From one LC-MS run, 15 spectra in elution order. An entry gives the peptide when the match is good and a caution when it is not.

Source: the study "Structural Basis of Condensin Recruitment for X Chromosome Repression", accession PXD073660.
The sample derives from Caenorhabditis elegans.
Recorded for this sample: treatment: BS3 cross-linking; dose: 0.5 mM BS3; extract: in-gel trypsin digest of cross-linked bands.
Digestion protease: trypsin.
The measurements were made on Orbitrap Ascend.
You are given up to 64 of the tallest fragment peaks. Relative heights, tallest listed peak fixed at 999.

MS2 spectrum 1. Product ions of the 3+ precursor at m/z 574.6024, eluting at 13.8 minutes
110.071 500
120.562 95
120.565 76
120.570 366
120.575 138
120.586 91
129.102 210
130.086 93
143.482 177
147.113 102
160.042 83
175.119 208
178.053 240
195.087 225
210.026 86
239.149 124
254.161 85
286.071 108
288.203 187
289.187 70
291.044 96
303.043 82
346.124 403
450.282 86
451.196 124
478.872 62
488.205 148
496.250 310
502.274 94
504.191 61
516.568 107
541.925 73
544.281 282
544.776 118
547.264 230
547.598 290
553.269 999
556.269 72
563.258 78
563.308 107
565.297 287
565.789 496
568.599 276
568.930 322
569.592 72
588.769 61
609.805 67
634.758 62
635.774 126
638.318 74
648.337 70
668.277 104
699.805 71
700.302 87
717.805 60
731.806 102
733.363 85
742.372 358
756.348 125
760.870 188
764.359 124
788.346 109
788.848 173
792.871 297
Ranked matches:
1) HGH[+57.0215]DFNREM[+15.9949]HQLK [very low, 20%]
2) HGHD[+57.0215]FNREM[+15.9949]HQLK [very low, 10%]
Localization is not certain.
Measured neutral mass: 1720.785 Da
Explained peaks under the best match:
110.071,H immonium
129.102,y1-H2O
130.086,y1-NH3
147.113,y1
195.087,b2
504.191,b4
547.264,internal FNRE
553.269,p-CH4SO+++
568.599,p-H2O+++
568.930,p-NH3+++
609.805,y9++
731.806,b11++
760.870,y12-CH4SO++
764.359,y11++
788.346,b12++
788.848,b12++ isotope
792.871,y12++

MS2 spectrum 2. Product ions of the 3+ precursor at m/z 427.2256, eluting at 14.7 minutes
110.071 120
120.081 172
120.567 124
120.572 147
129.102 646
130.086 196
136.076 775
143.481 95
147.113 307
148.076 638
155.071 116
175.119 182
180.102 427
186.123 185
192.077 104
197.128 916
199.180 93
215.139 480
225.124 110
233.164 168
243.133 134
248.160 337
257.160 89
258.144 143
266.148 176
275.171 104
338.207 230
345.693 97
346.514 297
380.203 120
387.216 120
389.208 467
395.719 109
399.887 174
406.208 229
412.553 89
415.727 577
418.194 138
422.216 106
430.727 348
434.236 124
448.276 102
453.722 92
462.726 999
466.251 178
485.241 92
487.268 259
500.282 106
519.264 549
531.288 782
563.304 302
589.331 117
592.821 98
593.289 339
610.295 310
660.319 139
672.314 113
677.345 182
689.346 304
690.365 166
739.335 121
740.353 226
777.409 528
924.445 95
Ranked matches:
1) ELIM[+15.9949]STK[+57.0215]EQK [low, 55%]
2) ELIM[+15.9949]STKE[+57.0215]QK [very low, 20%]
Localization is not certain.
Measured neutral mass: 1278.655 Da
Explained peaks under the best match:
129.102,y1-H2O
130.086,y1-NH3
147.113,y1
215.139,a2
225.124,b2-H2O
243.133,b2
257.160,y2-H2O
258.144,y2-NH3
275.171,y2
338.207,b3-H2O
345.693,y5++
346.514,y8+++
380.203,y6-H2O++
389.208,y6++
430.727,y7-CH4SO++
453.722,y7-H2O++
462.726,y7++
485.241,b4-H2O
487.268,y8-CH4SO++
519.264,y8++
589.331,y4
777.409,y6
924.445,y7

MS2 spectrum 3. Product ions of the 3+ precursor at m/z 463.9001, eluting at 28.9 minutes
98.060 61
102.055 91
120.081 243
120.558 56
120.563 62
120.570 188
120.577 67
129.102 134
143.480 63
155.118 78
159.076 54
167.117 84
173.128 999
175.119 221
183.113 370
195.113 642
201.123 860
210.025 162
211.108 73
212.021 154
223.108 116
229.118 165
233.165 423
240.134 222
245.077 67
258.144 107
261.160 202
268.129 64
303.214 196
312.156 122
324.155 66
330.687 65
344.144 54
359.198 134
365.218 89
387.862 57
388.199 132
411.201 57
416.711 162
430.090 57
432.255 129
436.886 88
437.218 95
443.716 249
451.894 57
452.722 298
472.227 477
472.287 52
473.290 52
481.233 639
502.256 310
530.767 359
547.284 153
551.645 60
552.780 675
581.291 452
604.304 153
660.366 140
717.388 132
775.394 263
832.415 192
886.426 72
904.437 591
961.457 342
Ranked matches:
1) EVTVEDLD[+57.0215]EKR [very low, 30%]
2) EVTVED[+57.0215]LDEKR [very low, 20%]
3) EVTVE[+57.0215]DLDEKR [very low, 15%]
Localization is not certain.
Measured neutral mass: 1388.678 Da
Explained peaks under the best match:
102.055,a1
175.119,y1
201.123,a2
211.108,b2-H2O
229.118,b2
303.214,y2
312.156,b3-H2O
344.144,internal VED
359.198,y5++
387.862,y9+++
416.711,y6++
432.255,y3
472.227,y7-H2O++
481.233,y7++
530.767,y8++
581.291,y9++
604.304,y4
717.388,y5
832.415,y6
961.457,y7

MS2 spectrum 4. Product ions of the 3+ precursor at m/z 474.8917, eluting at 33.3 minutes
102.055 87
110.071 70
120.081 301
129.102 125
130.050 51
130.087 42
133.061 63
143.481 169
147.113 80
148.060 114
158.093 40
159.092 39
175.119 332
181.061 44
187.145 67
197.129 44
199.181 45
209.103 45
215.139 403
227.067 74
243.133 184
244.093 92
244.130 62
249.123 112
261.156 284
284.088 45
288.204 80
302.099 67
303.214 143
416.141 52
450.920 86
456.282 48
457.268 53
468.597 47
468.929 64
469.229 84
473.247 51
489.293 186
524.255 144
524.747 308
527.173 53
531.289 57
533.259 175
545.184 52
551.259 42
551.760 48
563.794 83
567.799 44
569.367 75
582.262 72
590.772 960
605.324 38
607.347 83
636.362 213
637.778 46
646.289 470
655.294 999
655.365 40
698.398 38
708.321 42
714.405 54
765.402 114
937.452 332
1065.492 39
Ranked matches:
1) IEDQD[+57.0215]EFWKR [medium, 70%]
Measured neutral mass: 1421.653 Da
Explained peaks:
102.055,E immonium
120.081,F immonium
158.093,y1-NH3
159.092,W immonium
175.119,y1
215.139,a2
243.133,b2
244.093,internal DQ
284.088,internal D[+57.0215]E-H2O
302.099,internal D[+57.0215]E
303.214,y2
416.141,internal DQD[+57.0215]
469.229,y6++
489.293,y3
524.255,y7-H2O++
524.747,y7-NH3++
533.259,y7++
545.184,internal EDQD[+57.0215]
582.262,y8-NH3++
590.772,y8++
636.362,y4
646.289,y9-H2O++
655.294,y9++
765.402,y5
937.452,y6

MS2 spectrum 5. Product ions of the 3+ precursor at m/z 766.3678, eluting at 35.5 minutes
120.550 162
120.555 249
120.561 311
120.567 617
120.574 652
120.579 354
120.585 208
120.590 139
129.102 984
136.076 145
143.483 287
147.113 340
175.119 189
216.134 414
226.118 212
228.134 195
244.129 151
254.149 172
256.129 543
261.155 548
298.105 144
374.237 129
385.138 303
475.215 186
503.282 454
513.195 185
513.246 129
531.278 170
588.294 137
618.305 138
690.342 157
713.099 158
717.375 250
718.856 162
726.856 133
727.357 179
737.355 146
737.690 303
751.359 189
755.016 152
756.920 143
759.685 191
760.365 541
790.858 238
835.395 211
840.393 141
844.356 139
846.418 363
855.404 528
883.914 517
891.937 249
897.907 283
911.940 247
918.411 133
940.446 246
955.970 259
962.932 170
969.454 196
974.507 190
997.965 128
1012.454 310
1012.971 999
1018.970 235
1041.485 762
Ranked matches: no confident match
Measured neutral mass: 2296.082 Da

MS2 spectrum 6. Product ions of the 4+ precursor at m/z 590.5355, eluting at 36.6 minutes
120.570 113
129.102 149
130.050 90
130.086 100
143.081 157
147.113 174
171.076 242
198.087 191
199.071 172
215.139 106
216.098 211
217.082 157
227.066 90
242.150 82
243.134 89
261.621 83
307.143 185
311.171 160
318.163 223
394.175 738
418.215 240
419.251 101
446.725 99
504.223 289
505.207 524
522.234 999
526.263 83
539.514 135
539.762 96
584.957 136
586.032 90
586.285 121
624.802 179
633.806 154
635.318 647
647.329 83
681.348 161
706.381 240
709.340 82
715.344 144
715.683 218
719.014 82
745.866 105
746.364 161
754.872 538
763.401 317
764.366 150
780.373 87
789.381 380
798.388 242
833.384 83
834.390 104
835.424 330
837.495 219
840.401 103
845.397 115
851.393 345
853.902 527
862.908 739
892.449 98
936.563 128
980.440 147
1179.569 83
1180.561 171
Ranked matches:
1) [+57.0215]-GTIANDKGEHVSIESEIQSC[+57.0215]K [medium, 70%]
Measured neutral mass: 2358.113 Da
Explained peaks:
129.102,y1-H2O
130.086,y1-NH3
147.113,y1
198.087,b2-H2O
199.071,internal ES-H2O
215.139,internal TI
216.098,b2
217.082,internal ES
242.150,internal IQ
243.134,internal IE
261.621,y4++
307.143,y2
311.171,b3-H2O
318.163,y5++
394.175,y3
504.223,y4-H2O
505.207,y4-NH3
522.234,y4
586.032,p-H2O++++
586.285,p-H2O++++ isotope
624.802,b12-H2O++
633.806,b12++
635.318,y5
681.348,b13-H2O++
715.344,y19+++
715.683,y19+++ isotope
745.866,b14-H2O++
746.364,b14-H2O++ isotope
754.872,b14++
764.366,y6
789.381,b15-H2O++
798.388,b15++
833.384,y7-H2O
851.393,y7
853.902,b16-H2O++
862.908,b16++
980.440,y8
1179.569,b11
1180.561,y10

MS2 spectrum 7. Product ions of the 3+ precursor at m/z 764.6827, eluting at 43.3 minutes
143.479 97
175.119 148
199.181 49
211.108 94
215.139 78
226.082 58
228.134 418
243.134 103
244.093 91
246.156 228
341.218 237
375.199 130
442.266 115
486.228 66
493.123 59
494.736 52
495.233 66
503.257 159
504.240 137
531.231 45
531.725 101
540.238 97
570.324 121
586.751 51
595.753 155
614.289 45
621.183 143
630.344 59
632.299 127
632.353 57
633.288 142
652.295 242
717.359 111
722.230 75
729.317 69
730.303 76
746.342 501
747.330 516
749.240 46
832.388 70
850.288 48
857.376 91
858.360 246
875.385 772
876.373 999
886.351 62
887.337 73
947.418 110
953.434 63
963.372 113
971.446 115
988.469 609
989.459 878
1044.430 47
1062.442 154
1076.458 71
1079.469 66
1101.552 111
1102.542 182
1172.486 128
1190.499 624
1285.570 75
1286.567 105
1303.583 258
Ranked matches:
1) VQLTQM[+15.9949]DDDQLLENEQEAR selected as M+1 [medium, 70%]
2) VQLTQM[+15.9949]DDDQLLEN[+0.9840]EQEAR [very low, 15%]
Measured neutral mass: 2291.026 Da (M+1 peak)
Explained peaks under the best match:
175.119,y1
211.108,b2-NH3
215.139,internal LT
228.134,b2
243.134,internal LE
244.093,internal DQ
246.156,y2
341.218,b3
375.199,y3
442.266,b4
486.228,y4-NH3
493.123,internal M[+15.9949]DDD
494.736,y8++
495.233,y8++ isotope
503.257,y4
570.324,b5
614.289,y5-H2O
632.299,y5
717.359,b6
729.317,y6-NH3
746.342,y6
832.388,b7
857.376,y7-H2O
858.360,y7-NH3
875.385,y7
947.418,b8
971.446,y8-NH3
988.469,y8
1044.430,b9-H2O
1062.442,b9
1101.552,y9
1172.486,b10-H2O
1190.499,b10
1285.570,b11-H2O
1286.567,b11-NH3
1303.583,b11

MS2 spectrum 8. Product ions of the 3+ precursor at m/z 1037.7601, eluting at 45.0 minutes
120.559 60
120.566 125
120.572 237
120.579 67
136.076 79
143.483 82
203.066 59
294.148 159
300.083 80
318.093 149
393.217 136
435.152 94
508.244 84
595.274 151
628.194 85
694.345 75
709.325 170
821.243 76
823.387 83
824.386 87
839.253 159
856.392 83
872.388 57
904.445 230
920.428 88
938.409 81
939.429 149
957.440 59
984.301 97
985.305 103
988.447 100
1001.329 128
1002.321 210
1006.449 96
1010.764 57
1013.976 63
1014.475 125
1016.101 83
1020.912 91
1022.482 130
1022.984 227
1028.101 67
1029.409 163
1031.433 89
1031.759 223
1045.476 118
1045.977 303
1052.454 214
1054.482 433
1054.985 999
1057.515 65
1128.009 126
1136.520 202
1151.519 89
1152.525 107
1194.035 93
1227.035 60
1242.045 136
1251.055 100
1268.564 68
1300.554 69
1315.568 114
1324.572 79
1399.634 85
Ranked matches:
1) SDDYMN[+0.9840]NYPGDRPADFTVNDEVSDVM[+15.9949]K [very low, 30%]
2) SDDYMNN[+0.9840]YPGDRPADFTVNDEVSDVM[+15.9949]K [very low, 25%]
3) SDDYMNNYPGDRPADFTVNDEVSDVM[+15.9949]K selected as M+1 [very low, 10%]
Measured neutral mass: 3110.258 Da
Explained peaks under the best match:
136.076,Y immonium
203.066,b2
294.148,y2
300.083,b3-H2O
318.093,b3
393.217,y3
508.244,y4
595.274,y5
694.345,y6
823.387,y7
824.386,y7 isotope
938.409,y8
1022.482,y19-CH4SO++
1022.984,y19-CH4SO++ isotope
1031.759,p-H2O+++
1045.476,y19-H2O++
1045.977,y19-NH3++
1052.454,y9
1054.482,y19++
1054.985,y19++ isotope
1151.519,y10
1152.525,y10 isotope
1242.045,y22-NH3++
1399.634,y12

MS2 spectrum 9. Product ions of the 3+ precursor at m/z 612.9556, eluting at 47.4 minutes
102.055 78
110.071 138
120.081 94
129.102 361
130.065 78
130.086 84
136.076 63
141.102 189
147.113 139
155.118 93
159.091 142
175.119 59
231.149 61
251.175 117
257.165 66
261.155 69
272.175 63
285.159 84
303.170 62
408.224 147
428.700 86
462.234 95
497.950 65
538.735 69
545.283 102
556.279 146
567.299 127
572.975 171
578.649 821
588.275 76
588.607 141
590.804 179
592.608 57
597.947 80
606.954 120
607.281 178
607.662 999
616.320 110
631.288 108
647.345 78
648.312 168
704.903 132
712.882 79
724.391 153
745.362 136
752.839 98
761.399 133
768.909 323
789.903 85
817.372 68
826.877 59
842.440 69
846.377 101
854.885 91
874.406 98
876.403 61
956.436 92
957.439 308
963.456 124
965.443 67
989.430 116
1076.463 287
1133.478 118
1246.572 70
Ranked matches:
1) KFE[+57.0215]WLSDEEAHFNK [low, 45%]
2) K[+57.0215]FEWLSDEEAHFNK [very low, 10%]
3) [+57.0215]-KFEWLSDEEAHFNK [very low, 10%]
Localization is not certain.
Measured neutral mass: 1835.845 Da
Explained peaks under the best match:
102.055,E immonium
110.071,H immonium
120.081,F immonium
129.102,y1-H2O
130.086,y1-NH3
147.113,y1
159.091,W immonium
261.155,y2
408.224,y3
428.700,y7-H2O++
462.234,b3
538.735,y9++
545.283,y4
606.954,p-H2O+++
607.281,p-NH3+++
616.320,y5
631.288,b4-NH3
648.312,b4
745.362,y6
761.399,b5
846.377,y13-NH3++
854.885,y13++
874.406,y7
963.456,b7
989.430,y8
1076.463,y9

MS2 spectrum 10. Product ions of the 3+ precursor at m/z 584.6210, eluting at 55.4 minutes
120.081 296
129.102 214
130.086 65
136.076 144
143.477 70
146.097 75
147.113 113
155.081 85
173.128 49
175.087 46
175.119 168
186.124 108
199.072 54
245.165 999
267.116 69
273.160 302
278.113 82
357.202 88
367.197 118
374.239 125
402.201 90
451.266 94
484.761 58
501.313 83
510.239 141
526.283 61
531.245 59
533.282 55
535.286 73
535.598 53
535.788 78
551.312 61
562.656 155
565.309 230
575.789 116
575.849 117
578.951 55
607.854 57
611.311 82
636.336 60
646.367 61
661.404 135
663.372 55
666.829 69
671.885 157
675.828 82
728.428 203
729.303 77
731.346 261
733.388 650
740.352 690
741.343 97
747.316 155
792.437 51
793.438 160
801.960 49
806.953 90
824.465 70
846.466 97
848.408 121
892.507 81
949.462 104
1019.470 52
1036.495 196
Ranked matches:
1) [+26.0157]-FVEEGKSTDPFDGGIK [medium, 65%]
Measured neutral mass: 1750.841 Da
Explained peaks:
120.081,F immonium
129.102,y1-H2O
130.086,y1-NH3
146.097,a1
147.113,y1
186.124,internal GK
245.165,a2
273.160,b2
367.197,y7++
374.239,y4
402.201,b3
510.239,b9++
531.245,b4
578.951,p-NH3+++
611.311,y12++
636.336,y6
666.829,y13-H2O++
675.828,y13++
731.346,y14-H2O++
733.388,y7
740.352,y14++
848.408,y8
949.462,y9
1019.470,b9
1036.495,y10

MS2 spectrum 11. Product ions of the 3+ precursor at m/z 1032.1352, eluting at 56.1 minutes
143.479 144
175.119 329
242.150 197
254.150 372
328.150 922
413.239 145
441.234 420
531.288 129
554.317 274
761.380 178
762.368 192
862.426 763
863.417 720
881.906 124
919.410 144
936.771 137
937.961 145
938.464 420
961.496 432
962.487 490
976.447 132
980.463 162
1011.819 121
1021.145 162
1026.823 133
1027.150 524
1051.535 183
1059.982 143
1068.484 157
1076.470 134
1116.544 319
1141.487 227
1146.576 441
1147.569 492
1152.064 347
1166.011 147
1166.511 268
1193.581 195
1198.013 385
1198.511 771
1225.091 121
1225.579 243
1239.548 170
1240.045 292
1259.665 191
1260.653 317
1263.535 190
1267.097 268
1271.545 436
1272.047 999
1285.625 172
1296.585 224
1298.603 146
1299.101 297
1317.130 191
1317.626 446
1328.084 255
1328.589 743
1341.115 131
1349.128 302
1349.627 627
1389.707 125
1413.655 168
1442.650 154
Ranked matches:
1) [+42.0106]-VADILFNEQM[+15.9949]DETEVEERNEQDVQR [low, 40%]
Measured neutral mass: 3093.384 Da
Explained peaks:
175.119,y1
328.150,b3
413.239,a4
441.234,b4
554.317,b5

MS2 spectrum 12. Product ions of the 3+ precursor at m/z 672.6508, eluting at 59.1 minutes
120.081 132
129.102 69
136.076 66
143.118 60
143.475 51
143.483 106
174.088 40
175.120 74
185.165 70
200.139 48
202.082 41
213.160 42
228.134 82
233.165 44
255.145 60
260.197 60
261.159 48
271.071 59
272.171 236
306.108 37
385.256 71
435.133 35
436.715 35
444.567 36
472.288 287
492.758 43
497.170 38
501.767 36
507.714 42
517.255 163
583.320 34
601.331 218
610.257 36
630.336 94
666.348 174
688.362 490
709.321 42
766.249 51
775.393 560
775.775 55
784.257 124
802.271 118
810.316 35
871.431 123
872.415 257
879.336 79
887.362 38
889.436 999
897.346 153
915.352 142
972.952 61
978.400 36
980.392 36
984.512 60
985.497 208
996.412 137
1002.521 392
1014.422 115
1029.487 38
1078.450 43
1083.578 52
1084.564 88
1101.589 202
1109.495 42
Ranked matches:
1) SW[+31.9898]M[+15.9949]SDFIVLNSSESLPR [fairly high, 90%]
Modifications: dioxidation on W2 and oxidation on M3
Chemical formula: C87H134N22O31S
Precursor mass error: -0.0 ppm
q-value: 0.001
Measured neutral mass: 2014.931 Da
Explained peaks:
120.081,F immonium
174.088,internal NS-CO
175.120,y1
185.165,internal IV-CO
202.082,internal NS
213.160,internal IV
228.134,y4-NH3++
233.165,internal FI-CO
255.145,y2-NH3
261.159,internal FI
272.171,y2
306.108,b2
385.256,y3
435.133,b3-H2O
472.288,y4
492.758,y9-H2O++
497.170,internal M[+15.9949]SDF
501.767,y9++
583.320,y5-H2O
601.331,y5
688.362,y6
775.393,y7
784.257,b6-H2O
802.271,b6
871.431,y8-H2O
872.415,y8-NH3
887.362,a7
889.436,y8
897.346,b7-H2O
915.352,b7
984.512,y9-H2O
985.497,y9-NH3
996.412,b8-H2O
1002.521,y9
1014.422,b8
1083.578,y10-H2O
1084.564,y10-NH3
1101.589,y10
1109.495,b9-H2O

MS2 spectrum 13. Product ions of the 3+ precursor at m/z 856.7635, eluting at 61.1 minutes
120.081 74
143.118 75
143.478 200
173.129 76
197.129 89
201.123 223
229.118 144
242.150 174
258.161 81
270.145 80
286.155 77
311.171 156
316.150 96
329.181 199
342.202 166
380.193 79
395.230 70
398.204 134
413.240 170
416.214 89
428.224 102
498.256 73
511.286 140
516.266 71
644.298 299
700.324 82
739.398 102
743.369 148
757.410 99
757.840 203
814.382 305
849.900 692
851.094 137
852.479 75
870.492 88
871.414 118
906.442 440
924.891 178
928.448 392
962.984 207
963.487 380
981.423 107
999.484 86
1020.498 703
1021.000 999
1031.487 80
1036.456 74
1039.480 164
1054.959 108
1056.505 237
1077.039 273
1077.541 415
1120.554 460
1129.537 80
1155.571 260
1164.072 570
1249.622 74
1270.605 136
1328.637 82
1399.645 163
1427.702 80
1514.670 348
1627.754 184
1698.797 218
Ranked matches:
1) AGLSSIDLLALDEDVQGQVSESH[+57.0215]K [medium, 65%]
2) AGLSSIDLLALDEDVQGQVSESHK[+57.0215] [very low, 5%]
Localization is not certain.
Measured neutral mass: 2567.269 Da
Explained peaks under the best match:
173.129,internal LS-CO
201.123,internal LS
229.118,internal ID
242.150,b3
311.171,b4-H2O
316.150,internal SID
329.181,b4
342.202,internal IDL
398.204,b5-H2O
413.240,internal DLLA
416.214,b5
428.224,y3
511.286,b6-H2O
644.298,y5
700.324,y12++
739.398,b8-H2O
743.369,y6
757.410,b8
757.840,y13++
814.382,y14++
849.900,y15++
851.094,p-NH3+++
852.479,b9-H2O
870.492,b9
906.442,y16++
928.448,y8
962.984,y17++
963.487,y17++ isotope
1020.498,y18++
1021.000,y18++ isotope
1039.480,y9-NH3
1056.505,y9
1077.039,y19++
1077.541,y19++ isotope
1120.554,y20++
1155.571,y10
1164.072,y21++
1270.605,y11
1399.645,y12
1514.670,y13
1627.754,y14
1698.797,y15

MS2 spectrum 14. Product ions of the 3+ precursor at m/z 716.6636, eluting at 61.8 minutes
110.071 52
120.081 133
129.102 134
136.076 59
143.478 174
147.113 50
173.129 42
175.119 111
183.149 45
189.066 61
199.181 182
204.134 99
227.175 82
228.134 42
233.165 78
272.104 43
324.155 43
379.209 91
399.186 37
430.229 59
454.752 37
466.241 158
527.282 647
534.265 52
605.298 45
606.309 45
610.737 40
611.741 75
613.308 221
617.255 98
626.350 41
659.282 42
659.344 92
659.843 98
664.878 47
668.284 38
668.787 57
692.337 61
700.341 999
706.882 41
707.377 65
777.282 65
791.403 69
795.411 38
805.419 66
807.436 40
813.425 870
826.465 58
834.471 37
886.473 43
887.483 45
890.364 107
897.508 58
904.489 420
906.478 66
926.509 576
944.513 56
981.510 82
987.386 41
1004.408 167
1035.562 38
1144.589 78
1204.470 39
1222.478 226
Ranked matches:
1) GNKDSDC[+57.0215]LNW[+31.9898]LLSFSGFR [fairly high, 90%]
Modifications: carbamidomethylation on C7 and dioxidation on W10
Chemical formula: C93H138N26O31S
Precursor mass error: -2.4 ppm
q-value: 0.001
Measured neutral mass: 2146.969 Da
Explained peaks:
120.081,F immonium
175.119,y1
199.181,internal LL-CO
227.175,internal LL
228.134,internal LN
379.209,y3
454.752,y8-H2O++
466.241,y4
611.741,b10++
613.308,y5
617.255,b6
659.282,b11-H2O++
668.284,b11++
668.787,b11++ isotope
700.341,y6
777.282,b7
795.411,y7-H2O
813.425,y7
890.364,b8
926.509,y8
987.386,b9-NH3
1004.408,b9
1204.470,b10-H2O
1222.478,b10

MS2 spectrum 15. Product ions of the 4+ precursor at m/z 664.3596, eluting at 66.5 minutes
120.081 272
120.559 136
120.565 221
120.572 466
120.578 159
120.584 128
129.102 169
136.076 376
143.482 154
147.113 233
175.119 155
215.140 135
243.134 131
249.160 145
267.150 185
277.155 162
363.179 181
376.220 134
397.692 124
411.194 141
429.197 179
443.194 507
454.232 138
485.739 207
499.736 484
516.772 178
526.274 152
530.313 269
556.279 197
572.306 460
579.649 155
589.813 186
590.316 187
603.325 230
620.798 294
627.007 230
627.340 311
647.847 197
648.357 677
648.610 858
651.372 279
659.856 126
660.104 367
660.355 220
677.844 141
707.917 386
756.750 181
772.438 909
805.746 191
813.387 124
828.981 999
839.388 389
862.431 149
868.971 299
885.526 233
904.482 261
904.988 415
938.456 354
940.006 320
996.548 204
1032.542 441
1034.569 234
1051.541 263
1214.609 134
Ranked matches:
1) H[+57.0215]RM[+15.9949]INC[+57.0215]LLELLELRVDTVAGTK [very low, 30%]
2) [+57.0215]-HRM[+15.9949]INC[+57.0215]LLELLELRVDTVAGTK [very low, 5%]
Localization is not certain.
Measured neutral mass: 2653.409 Da
Explained peaks under the best match:
129.102,y1-H2O
147.113,y1
363.179,b5++
376.220,y4
443.194,b6++
499.736,b7++
530.313,y10++
556.279,b8++
620.798,b9++
648.357,p-CH4SO++++
648.610,p-CH4SO++++ isotope
651.372,y12++
659.856,p-H2O++++
660.104,p-NH3++++
660.355,p-NH3++++ isotope
707.917,y13++
772.438,y14++
828.981,y15++
885.526,y16++